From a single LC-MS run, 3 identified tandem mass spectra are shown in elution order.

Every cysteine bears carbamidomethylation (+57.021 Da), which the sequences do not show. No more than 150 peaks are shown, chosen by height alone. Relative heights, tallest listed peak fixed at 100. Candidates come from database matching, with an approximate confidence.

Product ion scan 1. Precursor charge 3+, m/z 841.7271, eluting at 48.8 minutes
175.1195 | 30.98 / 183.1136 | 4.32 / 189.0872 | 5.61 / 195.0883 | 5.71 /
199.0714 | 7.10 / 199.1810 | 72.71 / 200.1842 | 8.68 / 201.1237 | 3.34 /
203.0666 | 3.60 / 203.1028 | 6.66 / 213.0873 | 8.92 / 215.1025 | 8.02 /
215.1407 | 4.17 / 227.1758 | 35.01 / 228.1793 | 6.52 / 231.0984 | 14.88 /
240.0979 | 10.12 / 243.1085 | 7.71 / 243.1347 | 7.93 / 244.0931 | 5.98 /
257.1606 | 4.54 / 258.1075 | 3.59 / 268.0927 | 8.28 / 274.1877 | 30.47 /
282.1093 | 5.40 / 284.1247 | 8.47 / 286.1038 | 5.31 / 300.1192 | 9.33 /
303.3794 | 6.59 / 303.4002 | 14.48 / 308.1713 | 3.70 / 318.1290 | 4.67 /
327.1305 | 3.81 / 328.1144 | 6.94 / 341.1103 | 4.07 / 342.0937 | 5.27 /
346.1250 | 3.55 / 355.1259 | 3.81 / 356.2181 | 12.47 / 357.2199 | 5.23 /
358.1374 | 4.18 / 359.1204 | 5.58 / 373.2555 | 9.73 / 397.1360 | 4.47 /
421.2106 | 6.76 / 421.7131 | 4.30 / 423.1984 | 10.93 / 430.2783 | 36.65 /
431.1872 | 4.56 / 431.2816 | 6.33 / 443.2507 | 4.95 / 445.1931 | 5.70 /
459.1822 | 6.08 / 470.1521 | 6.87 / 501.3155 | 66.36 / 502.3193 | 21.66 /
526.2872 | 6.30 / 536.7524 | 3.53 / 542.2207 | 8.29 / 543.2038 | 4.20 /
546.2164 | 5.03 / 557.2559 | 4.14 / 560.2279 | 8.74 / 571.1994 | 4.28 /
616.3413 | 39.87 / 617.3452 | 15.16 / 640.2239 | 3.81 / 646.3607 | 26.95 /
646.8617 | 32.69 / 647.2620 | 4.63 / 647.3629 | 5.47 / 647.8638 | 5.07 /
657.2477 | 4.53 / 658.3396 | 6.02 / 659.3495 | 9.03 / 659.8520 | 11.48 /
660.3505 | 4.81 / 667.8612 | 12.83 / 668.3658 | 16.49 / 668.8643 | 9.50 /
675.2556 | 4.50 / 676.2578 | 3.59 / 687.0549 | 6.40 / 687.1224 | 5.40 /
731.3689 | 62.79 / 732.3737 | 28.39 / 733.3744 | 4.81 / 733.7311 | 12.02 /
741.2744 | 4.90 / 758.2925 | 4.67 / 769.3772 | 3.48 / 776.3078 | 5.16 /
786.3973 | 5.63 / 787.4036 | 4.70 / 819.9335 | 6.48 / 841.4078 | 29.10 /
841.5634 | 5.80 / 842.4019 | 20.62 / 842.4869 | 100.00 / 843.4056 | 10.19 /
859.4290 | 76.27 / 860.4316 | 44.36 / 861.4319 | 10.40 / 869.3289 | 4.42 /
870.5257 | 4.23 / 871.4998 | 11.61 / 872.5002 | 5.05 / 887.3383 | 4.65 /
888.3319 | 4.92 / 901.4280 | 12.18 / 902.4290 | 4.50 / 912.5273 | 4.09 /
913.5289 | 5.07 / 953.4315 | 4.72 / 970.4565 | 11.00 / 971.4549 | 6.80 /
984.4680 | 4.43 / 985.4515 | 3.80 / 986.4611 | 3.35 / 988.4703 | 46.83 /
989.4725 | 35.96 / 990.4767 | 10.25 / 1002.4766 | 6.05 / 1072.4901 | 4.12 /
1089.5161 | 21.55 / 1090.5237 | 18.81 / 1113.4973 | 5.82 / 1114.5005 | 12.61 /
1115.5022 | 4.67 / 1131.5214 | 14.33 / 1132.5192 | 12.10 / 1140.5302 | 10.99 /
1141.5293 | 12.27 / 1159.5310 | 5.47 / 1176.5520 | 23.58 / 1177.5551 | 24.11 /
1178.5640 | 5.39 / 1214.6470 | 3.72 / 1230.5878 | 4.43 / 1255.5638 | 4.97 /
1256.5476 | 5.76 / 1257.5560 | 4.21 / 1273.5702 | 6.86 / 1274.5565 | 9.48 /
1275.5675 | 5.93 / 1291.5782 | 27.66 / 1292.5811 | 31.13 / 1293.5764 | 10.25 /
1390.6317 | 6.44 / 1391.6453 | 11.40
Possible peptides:
* IIESTNQDTEVDSTEQDDAGVVR via the M+2 peak | 99%
Bond coverage: 20 of 22
Annotation: 175.1195 -> y1 | 189.0872 -> internal ST | 199.1810 -> a2 | 200.1842 -> a2 13C | 203.0666 -> internal DS | 203.1028 -> internal TE-CO | 213.0873 -> internal TE-H2O | 215.1025 -> internal VD | 215.1407 -> internal IE-CO | 227.1758 -> b2 | 228.1793 -> b2 13C | 231.0984 -> internal TE | 240.0979 -> internal EQ-H2O | 243.1085 -> internal NQ | 243.1347 -> internal IE | 244.0931 -> internal QD | 257.1606 -> y2-NH3 | 258.1075 -> internal EQ | 274.1877 -> y2 | 300.1192 -> internal EST-H2O | 318.1290 -> internal EST | 328.1144 -> internal DTE-H2O | 346.1250 -> internal DTE | 356.2181 -> b3 | 357.2199 -> b3 13C | 358.1374 -> internal NQD | 359.1204 -> internal QDD | 373.2555 -> y3 | 421.2106 -> y8-H2O^2+ | 421.7131 -> y8-H2O^2+ 13C | 430.2783 -> y4 | 431.1872 -> internal STNQ | 431.2816 -> y4 13C | 443.2507 -> b4 | 445.1931 -> internal DTEV | 459.1822 -> internal TNQD | 501.3155 -> y5 | 502.3193 -> y5 13C | 526.2872 -> b5-H2O | 536.7524 -> y10-NH3^2+ | 616.3413 -> y6 | 617.3452 -> y6 13C | 658.3396 -> b6 | 731.3689 -> y7 | 732.3737 -> y7 13C | 733.3744 -> y7 13C2 | 769.3772 -> b7-NH3 | 786.3973 -> b7 | 787.4036 -> b7 13C | 859.4290 -> y8 | 860.4316 -> y8 13C | 861.4319 -> y8 13C2 | 901.4280 -> b8 | 902.4290 -> b8 13C | 970.4565 -> y9-H2O | 971.4549 -> y9-H2O 13C | 984.4680 -> b9-H2O | 985.4515 -> b9-NH3 | 986.4611 -> b9-NH3 13C | 988.4703 -> y9 | 989.4725 -> y9 13C | 990.4767 -> y9 13C2 | 1002.4766 -> b9 | 1072.4901 -> y10-NH3 | 1089.5161 -> y10 | 1090.5237 -> y10 13C | 1113.4973 -> b10-H2O | 1114.5005 -> b10-NH3 | 1115.5022 -> b10-NH3 13C | 1131.5214 -> b10 | 1132.5192 -> b10 13C | 1159.5310 -> y11-NH3 | 1176.5520 -> y11 | 1177.5551 -> y11 13C | 1178.5640 -> y11 13C2 | 1230.5878 -> b11 | 1273.5702 -> y12-H2O | 1274.5565 -> y12-NH3 | 1275.5675 -> y12-NH3 13C | 1291.5782 -> y12 | 1292.5811 -> y12 13C | 1293.5764 -> y12 13C2

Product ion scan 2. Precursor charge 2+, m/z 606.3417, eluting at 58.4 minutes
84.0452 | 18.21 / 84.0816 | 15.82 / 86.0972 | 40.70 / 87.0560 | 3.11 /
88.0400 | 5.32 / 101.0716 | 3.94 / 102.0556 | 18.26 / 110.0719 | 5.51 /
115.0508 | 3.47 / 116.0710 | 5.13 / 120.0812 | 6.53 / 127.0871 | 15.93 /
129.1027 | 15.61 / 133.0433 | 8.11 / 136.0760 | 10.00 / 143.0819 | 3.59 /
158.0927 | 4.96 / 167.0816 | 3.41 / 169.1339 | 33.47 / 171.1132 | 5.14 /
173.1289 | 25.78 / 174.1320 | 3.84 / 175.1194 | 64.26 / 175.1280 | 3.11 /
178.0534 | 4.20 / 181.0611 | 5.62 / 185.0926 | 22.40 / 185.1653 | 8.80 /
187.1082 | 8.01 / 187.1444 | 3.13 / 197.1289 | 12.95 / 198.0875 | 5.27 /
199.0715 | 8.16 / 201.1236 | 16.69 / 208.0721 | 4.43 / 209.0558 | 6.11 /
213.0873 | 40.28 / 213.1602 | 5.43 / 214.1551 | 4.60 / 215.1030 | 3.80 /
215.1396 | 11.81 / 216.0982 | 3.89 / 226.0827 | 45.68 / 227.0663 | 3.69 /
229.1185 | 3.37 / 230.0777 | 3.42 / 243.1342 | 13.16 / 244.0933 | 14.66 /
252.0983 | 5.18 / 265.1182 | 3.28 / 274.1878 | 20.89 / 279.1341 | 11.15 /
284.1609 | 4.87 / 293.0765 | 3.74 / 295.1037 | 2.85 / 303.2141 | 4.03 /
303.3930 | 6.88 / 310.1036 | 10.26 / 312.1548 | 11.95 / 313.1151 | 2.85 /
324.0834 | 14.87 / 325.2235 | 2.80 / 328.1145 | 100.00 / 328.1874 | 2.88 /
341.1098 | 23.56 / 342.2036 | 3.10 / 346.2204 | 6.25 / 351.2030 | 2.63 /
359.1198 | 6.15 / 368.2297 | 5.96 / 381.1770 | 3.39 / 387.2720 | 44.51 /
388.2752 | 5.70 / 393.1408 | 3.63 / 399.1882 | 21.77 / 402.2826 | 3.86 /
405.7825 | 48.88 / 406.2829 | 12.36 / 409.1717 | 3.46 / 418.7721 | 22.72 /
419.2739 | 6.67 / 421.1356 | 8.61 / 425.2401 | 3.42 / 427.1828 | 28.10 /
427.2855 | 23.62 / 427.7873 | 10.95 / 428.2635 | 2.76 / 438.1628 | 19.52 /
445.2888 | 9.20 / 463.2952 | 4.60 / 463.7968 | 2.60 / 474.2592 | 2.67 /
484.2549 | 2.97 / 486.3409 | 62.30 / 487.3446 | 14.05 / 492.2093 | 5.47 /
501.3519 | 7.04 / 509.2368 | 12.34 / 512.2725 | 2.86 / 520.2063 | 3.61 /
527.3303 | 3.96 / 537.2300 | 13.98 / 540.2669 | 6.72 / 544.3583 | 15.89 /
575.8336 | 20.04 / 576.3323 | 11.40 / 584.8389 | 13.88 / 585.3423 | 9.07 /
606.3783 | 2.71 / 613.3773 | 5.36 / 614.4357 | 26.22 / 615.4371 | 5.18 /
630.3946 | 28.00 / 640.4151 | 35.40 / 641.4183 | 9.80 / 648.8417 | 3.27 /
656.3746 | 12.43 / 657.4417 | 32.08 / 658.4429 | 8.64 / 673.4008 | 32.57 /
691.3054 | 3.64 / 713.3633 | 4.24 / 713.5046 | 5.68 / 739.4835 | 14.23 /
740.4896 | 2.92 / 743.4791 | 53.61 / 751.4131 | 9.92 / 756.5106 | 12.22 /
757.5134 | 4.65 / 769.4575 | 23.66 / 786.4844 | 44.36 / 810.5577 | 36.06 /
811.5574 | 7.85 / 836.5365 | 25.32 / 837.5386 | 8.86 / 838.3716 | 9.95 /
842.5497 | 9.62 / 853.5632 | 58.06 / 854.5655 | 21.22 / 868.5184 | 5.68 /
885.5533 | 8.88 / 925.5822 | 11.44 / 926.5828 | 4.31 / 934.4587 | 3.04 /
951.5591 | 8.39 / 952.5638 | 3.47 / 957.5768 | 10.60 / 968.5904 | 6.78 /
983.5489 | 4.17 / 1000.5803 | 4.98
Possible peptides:
* ENDPVK[Carbamyl]VLVR | 90%
Bond coverage: 8 of 9
Protein: A-type ATP synthase subunit F (atpF, Q6LYE8)
Annotation: 84.0452 -> immonium E-H2O | 86.0972 -> immonium L/I | 87.0560 -> immonium N | 88.0400 -> immonium D | 102.0556 -> a1 | 158.0927 -> y1-NH3 | 175.1194 -> y1 | 216.0982 -> a2 | 226.0827 -> b2-H2O | 227.0663 -> b2-NH3 | 244.0933 -> b2 | 274.1878 -> y2 | 312.1548 -> internal DPV | 341.1098 -> b3-H2O | 359.1198 -> b3 | 368.2297 -> internal PVK[Carbamyl] | 387.2720 -> y3 | 388.2752 -> y3 13C | 418.7721 -> y7-NH3^2+ | 419.2739 -> y7-NH3^2+ 13C | 427.2855 -> y7^2+ | 427.7873 -> y7^2+ 13C | 438.1628 -> b4-H2O | 486.3409 -> y4 | 487.3446 -> y4 13C | 537.2300 -> b5-H2O | 640.4151 -> y5-NH3 | 641.4183 -> y5-NH3 13C | 657.4417 -> y5 | 658.4429 -> y5 13C | 739.4835 -> y6-NH3 | 740.4896 -> y6-NH3 13C | 756.5106 -> y6 | 757.5134 -> y6 13C | 836.5365 -> y7-NH3 | 837.5386 -> y7-NH3 13C | 853.5632 -> y7 | 854.5655 -> y7 13C | 951.5591 -> y8-NH3 | 952.5638 -> y8-NH3 13C | 968.5904 -> y8

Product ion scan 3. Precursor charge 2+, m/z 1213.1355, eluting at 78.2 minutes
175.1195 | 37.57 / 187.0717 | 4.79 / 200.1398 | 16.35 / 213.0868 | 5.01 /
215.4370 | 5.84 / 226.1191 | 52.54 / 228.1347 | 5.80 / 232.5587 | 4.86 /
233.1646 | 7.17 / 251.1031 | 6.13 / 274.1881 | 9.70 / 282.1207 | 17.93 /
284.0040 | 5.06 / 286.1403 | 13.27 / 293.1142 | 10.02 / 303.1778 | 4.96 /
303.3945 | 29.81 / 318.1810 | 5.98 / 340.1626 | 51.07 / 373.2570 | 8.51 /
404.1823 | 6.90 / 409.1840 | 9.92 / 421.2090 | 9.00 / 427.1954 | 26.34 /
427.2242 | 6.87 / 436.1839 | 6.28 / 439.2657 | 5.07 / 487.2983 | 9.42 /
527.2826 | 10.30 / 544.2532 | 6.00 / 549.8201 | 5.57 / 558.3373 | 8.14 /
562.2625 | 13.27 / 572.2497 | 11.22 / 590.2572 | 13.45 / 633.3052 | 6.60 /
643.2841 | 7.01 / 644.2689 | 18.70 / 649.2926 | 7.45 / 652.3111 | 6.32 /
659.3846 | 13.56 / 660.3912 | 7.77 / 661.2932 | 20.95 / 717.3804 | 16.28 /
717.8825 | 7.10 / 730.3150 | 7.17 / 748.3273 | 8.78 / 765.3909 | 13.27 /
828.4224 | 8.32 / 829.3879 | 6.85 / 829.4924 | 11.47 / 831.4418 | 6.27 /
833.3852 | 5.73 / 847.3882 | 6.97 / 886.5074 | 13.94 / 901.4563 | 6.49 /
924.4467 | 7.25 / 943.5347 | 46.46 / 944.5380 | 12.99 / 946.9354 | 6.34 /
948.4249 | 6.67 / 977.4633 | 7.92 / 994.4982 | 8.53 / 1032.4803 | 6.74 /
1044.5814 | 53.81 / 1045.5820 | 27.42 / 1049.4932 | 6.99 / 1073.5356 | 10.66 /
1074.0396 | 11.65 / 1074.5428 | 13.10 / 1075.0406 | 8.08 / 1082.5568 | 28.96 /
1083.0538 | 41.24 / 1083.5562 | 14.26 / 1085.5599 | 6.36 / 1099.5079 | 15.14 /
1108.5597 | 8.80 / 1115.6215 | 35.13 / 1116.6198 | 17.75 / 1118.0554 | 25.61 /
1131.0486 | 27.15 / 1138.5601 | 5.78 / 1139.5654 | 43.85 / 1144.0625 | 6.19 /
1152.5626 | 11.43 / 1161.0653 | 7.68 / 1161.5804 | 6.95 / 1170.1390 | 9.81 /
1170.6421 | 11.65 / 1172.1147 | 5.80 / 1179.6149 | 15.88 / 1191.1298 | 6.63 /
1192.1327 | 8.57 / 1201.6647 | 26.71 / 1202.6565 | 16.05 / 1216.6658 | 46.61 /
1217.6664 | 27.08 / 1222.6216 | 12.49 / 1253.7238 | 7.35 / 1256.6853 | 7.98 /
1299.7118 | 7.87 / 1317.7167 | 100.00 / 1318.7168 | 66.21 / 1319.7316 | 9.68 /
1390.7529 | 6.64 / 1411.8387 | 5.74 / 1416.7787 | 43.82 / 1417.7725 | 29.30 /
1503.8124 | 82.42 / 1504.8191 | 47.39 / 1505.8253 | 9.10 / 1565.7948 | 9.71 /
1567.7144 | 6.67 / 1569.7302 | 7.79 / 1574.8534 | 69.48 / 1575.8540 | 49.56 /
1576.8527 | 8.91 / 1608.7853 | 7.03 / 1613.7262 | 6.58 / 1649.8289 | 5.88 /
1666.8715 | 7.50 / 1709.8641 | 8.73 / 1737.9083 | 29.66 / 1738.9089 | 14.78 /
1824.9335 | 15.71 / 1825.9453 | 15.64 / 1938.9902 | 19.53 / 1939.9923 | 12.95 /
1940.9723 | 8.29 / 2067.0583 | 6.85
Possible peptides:
* LFPQNSYASVTTATGGGLTANVVR via the M+1 peak | 99%
Bond coverage: 21 of 23
Annotation: 175.1195 -> y1 | 226.1191 -> internal PQ | 228.1347 -> internal GGL | 233.1646 -> a2 | 251.1031 -> internal SY | 274.1881 -> y2 | 340.1626 -> internal PQN | 373.2570 -> y3 | 421.2090 -> internal YASV | 427.1954 -> internal PQNS | 436.1839 -> internal NSYA | 487.2983 -> y4 | 558.3373 -> y5 | 590.2572 -> internal PQNSY | 659.3846 -> y6 | 660.3912 -> y6 13C | 661.2932 -> internal PQNSYA | 829.4924 -> y8 | 833.3852 -> b7-NH3 | 886.5074 -> y9 | 943.5347 -> y10 | 944.5380 -> y10 13C | 1044.5814 -> y11 | 1045.5820 -> y11 13C | 1082.5568 -> y22^2+ | 1083.0538 -> y22^2+ 13C | 1083.5562 -> y22^2+ 13C2 | 1115.6215 -> y12 | 1116.6198 -> y12 13C | 1216.6658 -> y13 | 1217.6664 -> y13 13C | 1299.7118 -> y14-H2O | 1317.7167 -> y14 | 1318.7168 -> y14 13C | 1319.7316 -> y14 13C2 | 1416.7787 -> y15 | 1417.7725 -> y15 13C | 1503.8124 -> y16 | 1504.8191 -> y16 13C | 1505.8253 -> y16 13C2 | 1574.8534 -> y17 | 1575.8540 -> y17 13C | 1576.8527 -> y17 13C2 | 1737.9083 -> y18 | 1738.9089 -> y18 13C | 1824.9335 -> y19 | 1825.9453 -> y19 13C | 1938.9902 -> y20 | 1939.9923 -> y20 13C | 2067.0583 -> y21

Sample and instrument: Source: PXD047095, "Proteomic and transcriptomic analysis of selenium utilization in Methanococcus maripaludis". This sample is of Methanococcus maripaludis origin. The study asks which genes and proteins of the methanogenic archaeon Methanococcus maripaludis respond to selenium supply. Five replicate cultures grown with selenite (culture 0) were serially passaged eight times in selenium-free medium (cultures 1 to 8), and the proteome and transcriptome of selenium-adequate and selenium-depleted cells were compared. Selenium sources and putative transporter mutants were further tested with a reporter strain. Cell pellets lysed in urea/thiourea, reduced with DTT, alkylated with iodoacetamide, trypsin digested, ZipTip C18 desalted; nanoLC on Acclaim PepMap C18 with label-free DDA on a Q Exactive HF via NanoMate. Sample conditions: strain: JJ (DSM 2067); genome: CP026606; material: cells; medium: McSe medium. For digestion, trypsin was used. Ions fragmented via HCD.